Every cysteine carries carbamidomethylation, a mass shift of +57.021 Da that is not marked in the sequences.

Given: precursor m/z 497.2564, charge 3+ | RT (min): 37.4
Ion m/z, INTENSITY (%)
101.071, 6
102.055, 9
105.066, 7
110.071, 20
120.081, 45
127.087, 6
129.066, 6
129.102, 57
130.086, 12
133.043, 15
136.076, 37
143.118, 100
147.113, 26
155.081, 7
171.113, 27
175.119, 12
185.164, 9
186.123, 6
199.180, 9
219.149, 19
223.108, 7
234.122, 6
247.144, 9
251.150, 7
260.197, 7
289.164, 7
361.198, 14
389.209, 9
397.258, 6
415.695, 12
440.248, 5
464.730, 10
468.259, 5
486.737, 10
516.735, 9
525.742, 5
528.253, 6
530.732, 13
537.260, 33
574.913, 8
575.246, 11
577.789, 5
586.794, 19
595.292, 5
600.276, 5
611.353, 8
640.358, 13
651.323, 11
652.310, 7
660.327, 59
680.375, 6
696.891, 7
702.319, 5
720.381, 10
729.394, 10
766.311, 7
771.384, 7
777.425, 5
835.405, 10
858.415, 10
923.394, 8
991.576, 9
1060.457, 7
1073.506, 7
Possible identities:
1. AVFVTHDHADHIK	high
Mods: none
Molecular formula: C67H100N20O19
Monoisotopic mass: 1488.7474 Da
Error: +0.0 ppm
Backbone bonds with an ion: 9 of 12
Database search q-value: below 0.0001
Measured neutral mass: 1488.747 Da
Order taken from the database: A1-V2, H8-D10
Explained peaks: immonium H = 110.071; immonium F = 120.081; y1-H2O = 129.102; y1-NH3 = 130.086; a2 = 143.118; y1 = 147.113; b2 = 171.113; internal VF-CO = 219.149; internal VF = 247.144; internal HI = 251.150; y2 = 260.197; y3 = 397.258; y8^2 = 486.737; y9-H2O^2 = 528.253; y9^2 = 537.260; y10-H2O^2 = 577.789; y10^2 = 586.794; y11-H2O^2 = 651.323; y11^2 = 660.327; y6 = 720.381; y7 = 835.405; y9 = 1073.506

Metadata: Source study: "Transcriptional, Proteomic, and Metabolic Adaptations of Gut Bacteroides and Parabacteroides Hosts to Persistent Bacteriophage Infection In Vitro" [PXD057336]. Protein digestion was performed with trypsin. Acquisition: HCD on Orbitrap Exploris 480.